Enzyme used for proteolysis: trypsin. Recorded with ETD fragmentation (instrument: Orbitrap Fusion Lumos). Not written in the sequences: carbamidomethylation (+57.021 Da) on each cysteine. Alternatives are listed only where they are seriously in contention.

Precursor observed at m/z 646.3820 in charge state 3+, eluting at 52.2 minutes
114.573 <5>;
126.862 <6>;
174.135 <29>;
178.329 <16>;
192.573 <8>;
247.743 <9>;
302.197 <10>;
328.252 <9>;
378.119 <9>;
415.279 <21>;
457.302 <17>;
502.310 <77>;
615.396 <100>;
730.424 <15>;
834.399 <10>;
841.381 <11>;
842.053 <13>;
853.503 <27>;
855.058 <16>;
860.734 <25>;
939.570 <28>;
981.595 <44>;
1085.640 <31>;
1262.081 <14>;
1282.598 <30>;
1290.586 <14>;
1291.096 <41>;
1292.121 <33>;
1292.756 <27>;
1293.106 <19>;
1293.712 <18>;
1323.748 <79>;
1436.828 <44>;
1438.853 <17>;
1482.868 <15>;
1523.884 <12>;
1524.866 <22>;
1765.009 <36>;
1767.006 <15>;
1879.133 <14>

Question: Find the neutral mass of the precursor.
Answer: By the relation M = (m/z − 1.00728) × 3, M is 1936.124 Da.

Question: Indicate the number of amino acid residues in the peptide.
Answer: It has 17 residues.

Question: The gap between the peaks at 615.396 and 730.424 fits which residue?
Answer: A residue mass of 115.027, that of aspartate (D), matches the observed gap of 115.028.

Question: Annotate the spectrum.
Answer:
457.302,z4
853.503,z8
981.595,z9
1323.748,z12
1436.828,z13
1523.884,z14
1765.009,z16
174.135,c1
302.197,c2
415.279,c3
502.310,c4
615.396,c5
730.424,c6
1085.640,c9

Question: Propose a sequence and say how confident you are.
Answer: RQLSLDINKLPGEKLGR [99%]

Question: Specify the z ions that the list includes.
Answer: z4, z8, z9, z12, z13, z14 and z16.

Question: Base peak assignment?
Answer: That peak, m/z 615.396, is c5: the first 5 residues (RQLSL), charge 1+.

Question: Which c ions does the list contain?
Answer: c1, c2, c3, c4, c5, c6 and c9.

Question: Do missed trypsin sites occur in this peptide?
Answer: The number of missed sites is 3: after R1, K9 and K14.